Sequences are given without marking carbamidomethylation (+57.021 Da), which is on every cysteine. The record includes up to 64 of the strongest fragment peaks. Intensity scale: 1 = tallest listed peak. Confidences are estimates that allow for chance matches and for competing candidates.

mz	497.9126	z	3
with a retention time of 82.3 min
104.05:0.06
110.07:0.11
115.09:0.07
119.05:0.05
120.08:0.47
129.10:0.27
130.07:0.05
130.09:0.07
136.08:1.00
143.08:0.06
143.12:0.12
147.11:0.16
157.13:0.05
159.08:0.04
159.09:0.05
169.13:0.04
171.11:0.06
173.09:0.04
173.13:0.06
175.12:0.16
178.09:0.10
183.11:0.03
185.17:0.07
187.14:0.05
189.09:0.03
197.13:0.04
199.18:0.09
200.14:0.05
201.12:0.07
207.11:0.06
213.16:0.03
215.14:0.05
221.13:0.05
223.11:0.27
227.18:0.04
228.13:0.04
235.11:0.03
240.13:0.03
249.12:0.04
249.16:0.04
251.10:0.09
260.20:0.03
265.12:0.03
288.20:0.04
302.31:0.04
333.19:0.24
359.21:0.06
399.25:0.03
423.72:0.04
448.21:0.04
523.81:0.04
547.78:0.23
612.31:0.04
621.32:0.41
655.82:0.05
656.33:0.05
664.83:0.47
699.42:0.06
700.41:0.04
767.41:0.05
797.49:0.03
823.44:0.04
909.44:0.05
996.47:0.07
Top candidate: YSFTFELRDTGR - 99%
PTMs: none | Formula: C67H98N18O21 | Calculated mass: 1490.7154 Da | Error: +0.4 ppm | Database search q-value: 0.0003 | Observed mass: 1490.716 Da
Fragment ions:
immonium F 120.08
immonium Y 136.08
int. TG 159.08
y1 175.12
int. SF-CO 207.11
int. FT-CO 221.13
a2 223.11
int. SF 235.11
int. FT 249.12
b2 251.10
y3 333.19
y6++ 359.21
y7++ 423.72
y4 448.21
y9++ 547.78
y10-H2O++ 612.31
y10++ 621.32
y11-H2O++ 655.82
y11-NH3++ 656.33
y11++ 664.83

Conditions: Proteins were cut into peptides with trypsin.